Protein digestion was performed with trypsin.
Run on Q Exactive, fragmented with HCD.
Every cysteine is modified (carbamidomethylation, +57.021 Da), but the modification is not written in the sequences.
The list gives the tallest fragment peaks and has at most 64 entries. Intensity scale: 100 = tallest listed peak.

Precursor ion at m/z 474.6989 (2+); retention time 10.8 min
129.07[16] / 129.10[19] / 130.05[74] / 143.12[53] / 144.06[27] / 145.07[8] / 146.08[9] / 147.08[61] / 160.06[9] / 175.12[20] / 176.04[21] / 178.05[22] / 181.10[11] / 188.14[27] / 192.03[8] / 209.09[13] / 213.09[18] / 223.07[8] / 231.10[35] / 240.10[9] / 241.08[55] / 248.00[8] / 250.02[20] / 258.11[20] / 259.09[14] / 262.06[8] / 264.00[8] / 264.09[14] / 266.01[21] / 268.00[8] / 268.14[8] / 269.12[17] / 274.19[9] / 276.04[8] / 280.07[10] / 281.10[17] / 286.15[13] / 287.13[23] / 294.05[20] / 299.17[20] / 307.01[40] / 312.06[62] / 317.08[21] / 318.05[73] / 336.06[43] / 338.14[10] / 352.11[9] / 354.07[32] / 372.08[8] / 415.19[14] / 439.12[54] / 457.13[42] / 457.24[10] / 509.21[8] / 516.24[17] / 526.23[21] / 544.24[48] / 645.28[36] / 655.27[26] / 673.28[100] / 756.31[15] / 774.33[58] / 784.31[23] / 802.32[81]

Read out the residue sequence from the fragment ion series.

Precursor m/z 474.6989 at 2+ works out to 947.383 Da neutral mass.

b ladder from the N-terminus, baseline proton = 1.007:
b2 286.15: +285.14 = a gap, perhaps E + R, or V + W
b3 415.19: +129.04 = E
b4 544.24: +129.05 = E
b5 673.28: +129.04 = E
b6 802.32: +129.04 = E
Subtract the last b ion from the whole peptide (MH+, less water): 128.06 = Q

The steps fix (285.14 Da)EEEEQ, where a mass stands for residues that they leave open.

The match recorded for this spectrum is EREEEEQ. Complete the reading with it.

Gap 285.14 -> ER (285.144)
Calculated mass 947.383 Da; observed 947.383 Da.

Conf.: almost certain
Marked peaks: [(129.07, "y1-H2O"), (130.05, "y1-NH3"), (147.08, "y1"), (258.11, "y2-H2O"), (259.09, "y2-NH3"), (268.14, "b2-H2O"), (269.12, "b2-NH3"), (286.15, "b2"), (415.19, "b3"), (516.24, "a4"), (526.23, "b4-H2O"), (544.24, "b4"), (645.28, "a5"), (655.27, "b5-H2O"), (673.28, "b5"), (774.33, "a6"), (784.31, "b6-H2O"), (802.32, "b6")]